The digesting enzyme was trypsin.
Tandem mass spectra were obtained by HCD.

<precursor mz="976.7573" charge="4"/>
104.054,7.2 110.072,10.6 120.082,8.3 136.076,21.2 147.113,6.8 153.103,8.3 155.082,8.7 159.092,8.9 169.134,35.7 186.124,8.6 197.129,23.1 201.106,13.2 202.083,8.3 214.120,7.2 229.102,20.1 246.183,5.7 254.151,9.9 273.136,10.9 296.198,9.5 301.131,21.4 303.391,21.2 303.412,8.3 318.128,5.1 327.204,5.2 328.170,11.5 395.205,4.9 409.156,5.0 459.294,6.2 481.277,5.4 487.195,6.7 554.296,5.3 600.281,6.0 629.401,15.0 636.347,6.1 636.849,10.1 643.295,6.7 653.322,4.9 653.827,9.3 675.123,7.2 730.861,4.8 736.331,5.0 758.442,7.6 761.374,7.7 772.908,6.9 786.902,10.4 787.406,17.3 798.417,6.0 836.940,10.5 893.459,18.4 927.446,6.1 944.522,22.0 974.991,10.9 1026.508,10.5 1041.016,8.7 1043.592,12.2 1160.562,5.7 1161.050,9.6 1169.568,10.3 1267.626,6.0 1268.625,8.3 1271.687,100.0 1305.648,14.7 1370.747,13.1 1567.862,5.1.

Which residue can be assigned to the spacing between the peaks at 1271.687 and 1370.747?
The observed gap, 99.060, agrees with the residue mass of valine (V), 99.068.

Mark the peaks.
mz,ion
147.113,y1+ +K
246.183,y2+ +V
459.294,y4+ +NV
629.401,y6+ +GL
758.442,y7+ +E
944.522,y8+ +W
1043.592,y9+ +V
1271.687,y11+ +PM
636.347,y11++
1370.747,y12+ +V
301.131,b2+ +HY
487.195,b4+ +AD
600.281,b5+ +L
1305.648,b11+
653.322,b11++
786.902,b14++ +PGL
893.459,b16++ +VN
974.991,b17++ +Y
1169.568,b21++
1267.626,b23++ +PV
1160.562,b21-H2O++
1161.050,b21-NH3++
273.136,a2+
155.082,PG internal
169.134,PV-CO internal
186.124,VN-CO internal
197.129,PV internal
201.106,PM-CO internal
202.083,NS internal
214.120,VN internal
229.102,PM internal
254.151,GPV internal
296.198,PVV internal
327.204,LVN internal
328.170,VPM internal
409.156,NYM internal
481.277,PGLVN internal
643.295,PMVWE internal
104.054,imm M
110.072,imm H
120.082,imm F
136.076,imm Y
159.092,imm W
787.406,b14++ isotope

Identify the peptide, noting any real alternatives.
HYADLSARPFFPGLVNYMNSGPVVPMVWEGLNVVK (prob. 0.99)

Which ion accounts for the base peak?
The peak at m/z 1271.687 comes from y11+, that is, the last 11 residues (PMVWEGLNVVK), charge 1+.

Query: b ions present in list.
b2, b4, b5, b11, b14, b16, b17, b21 and b23.